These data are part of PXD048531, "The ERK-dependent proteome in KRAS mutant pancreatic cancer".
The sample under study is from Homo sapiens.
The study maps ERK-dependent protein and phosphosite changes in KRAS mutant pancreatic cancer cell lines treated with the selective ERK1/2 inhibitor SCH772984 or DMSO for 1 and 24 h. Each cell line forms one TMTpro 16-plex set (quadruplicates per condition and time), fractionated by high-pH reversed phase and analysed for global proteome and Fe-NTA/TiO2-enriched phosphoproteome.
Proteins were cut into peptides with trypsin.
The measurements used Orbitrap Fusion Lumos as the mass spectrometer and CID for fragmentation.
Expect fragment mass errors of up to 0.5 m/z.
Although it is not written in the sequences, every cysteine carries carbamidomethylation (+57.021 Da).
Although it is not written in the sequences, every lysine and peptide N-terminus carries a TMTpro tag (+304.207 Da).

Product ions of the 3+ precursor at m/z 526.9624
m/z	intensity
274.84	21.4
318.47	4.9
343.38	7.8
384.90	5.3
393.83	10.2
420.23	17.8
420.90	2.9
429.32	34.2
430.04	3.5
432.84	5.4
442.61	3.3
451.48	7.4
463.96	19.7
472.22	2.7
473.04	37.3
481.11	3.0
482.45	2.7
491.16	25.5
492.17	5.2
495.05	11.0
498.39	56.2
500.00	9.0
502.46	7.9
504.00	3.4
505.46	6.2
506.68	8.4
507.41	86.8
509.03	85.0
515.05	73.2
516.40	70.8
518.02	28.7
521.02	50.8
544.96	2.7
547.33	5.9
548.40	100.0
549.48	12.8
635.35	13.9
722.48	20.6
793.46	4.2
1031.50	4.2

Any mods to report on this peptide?
Nope.

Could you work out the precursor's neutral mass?
Using (m/z − 1.00728) × 3, the mass is 1577.865 Da.

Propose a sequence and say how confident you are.
HQDTASSPK
Match confidence: 99%
Other candidates: -

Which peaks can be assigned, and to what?
274.84 is y2++; 318.47 is y3++; 343.38 is b3++; 384.90 is b4-H2O++; 393.83 is b4++; 420.23 is b5-H2O++; 429.32 is b5++; 451.48 is y1; 463.96 is b6-H2O++; 473.04 is b6++; 505.46 is y7++; 507.41 is b7-H2O++; 516.40 is b7++; 521.02 is parent-H2O+++; 548.40 is y2; 549.48 is y2 isotope; 635.35 is y3; 722.48 is y4; 793.46 is y5; 1031.50 is b7